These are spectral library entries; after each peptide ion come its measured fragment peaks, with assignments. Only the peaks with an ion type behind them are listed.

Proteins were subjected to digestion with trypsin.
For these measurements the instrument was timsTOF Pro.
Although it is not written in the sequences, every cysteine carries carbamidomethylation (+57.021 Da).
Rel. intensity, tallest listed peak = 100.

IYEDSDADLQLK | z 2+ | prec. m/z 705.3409
249.156 12 a(2)
265.115 3 int. YE-CO
277.152 10 b(2)
293.111 5 int. YE
302.097 4 int. DAD
388.253 5 y(3)
389.130 4 int. DSDA
406.195 7 b(3)
408.138 8 int. YED
501.337 22 y(4)
616.361 15 y(5)
648.799 12 y(11)++
687.400 22 y(6)
802.426 20 y(7)
889.457 38 y(8)
1004.484 50 y(9)
1115.520 6 y(10)-H2O
1133.527 100 y(10)
1296.587 21 y(11)
1409.667 8 precursor
ID confidence: 0.99

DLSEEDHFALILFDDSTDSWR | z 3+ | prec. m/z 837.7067
448.225 11 y(3)
664.302 29 y(5)
734.358 15 y(12)++
751.334 20 y(6)
866.359 65 y(7)
981.383 100 y(8)
1044.424 11 b(9)
1128.456 71 y(9)
1157.502 96 b(10)
1270.590 38 b(11)
1383.672 16 b(12)
ID confidence: 0.99

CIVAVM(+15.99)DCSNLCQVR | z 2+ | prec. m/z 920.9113
246.124 20 a(2)
274.121 13 b(2)
345.189 8 a(3)
373.188 65 b(3)
402.244 20 y(3)
416.230 6 a(4)
444.225 47 b(4)
515.298 7 a(5)
543.292 44 b(5)
562.272 43 y(4)
675.359 15 y(5)
690.324 12 b(6)
789.400 23 y(6)
805.360 5 b(7)
876.433 20 y(7)
1036.463 9 y(8)
1151.486 31 y(9)
1234.521 6 y(10)-CH4SO
1298.525 56 y(10)
1333.584 5 y(11)-CH4SO
1397.586 20 y(11)
1468.629 35 y(12)
1567.697 63 y(13)
1840.815 100 precursor
ID confidence: 0.99